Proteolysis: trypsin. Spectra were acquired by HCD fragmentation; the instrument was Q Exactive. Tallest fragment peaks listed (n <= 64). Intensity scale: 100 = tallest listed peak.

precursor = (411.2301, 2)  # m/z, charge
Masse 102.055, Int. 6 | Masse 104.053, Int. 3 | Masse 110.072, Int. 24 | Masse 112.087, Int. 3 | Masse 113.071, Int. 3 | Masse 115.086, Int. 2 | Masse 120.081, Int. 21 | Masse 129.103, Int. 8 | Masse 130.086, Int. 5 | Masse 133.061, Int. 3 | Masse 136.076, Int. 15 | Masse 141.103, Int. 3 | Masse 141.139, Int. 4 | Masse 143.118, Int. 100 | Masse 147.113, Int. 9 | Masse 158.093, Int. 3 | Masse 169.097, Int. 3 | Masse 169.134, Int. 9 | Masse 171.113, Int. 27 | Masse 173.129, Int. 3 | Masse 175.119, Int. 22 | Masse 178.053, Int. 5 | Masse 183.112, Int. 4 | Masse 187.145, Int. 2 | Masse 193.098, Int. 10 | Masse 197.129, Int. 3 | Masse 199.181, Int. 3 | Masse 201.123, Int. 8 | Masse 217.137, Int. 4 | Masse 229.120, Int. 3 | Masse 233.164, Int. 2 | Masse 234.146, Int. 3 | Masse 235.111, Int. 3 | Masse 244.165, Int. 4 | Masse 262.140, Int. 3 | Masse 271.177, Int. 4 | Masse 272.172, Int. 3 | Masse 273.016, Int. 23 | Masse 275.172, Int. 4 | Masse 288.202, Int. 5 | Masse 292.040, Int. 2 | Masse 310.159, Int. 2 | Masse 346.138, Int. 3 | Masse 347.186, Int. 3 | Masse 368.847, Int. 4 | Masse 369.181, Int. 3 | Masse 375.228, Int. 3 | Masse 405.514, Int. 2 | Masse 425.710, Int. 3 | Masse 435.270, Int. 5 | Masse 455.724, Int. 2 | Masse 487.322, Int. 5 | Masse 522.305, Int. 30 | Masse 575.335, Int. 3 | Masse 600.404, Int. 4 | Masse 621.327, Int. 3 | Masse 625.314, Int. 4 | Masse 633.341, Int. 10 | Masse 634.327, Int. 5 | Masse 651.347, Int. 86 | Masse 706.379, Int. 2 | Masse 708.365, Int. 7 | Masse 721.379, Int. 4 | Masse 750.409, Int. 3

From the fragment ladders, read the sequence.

The 2+ precursor at m/z 411.2301 corresponds to a neutral mass of 820.446 Da.

y ions: C-terminus first, starting mass water plus a proton (19.018):
y1 175.119: +156.101 = R
y2 288.202: +113.083 = L/I
y3 435.270: +147.068 = F
y4 522.305: +87.035 = S
y5 651.347: +129.042 = E
y6 750.409: +99.062 = V
What is left from the last y ion to MH+: 71.04 = A

Matched peptide: AVESFLR. Calculated mass: 820.444 Da. The mass differences alone cannot distinguish L from I.

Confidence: high
Ions assigned: a2+ at 143.118 | y5+ at 651.347 | y4+ at 522.305 | b2+ at 171.113 | y1+ at 175.119 | imm F at 120.081 | y5-H2O+ at 633.341 | int VE-CO at 201.123 | imm E at 102.055 | y2+ at 288.202 | y5-NH3+ at 634.327 | y3+ at 435.270 | y2-NH3+ at 271.177 | y1-NH3+ at 158.093 | y6+ at 750.409 | b4-H2O+ at 369.181 | int VE at 229.120 | imm R-NH3 at 112.087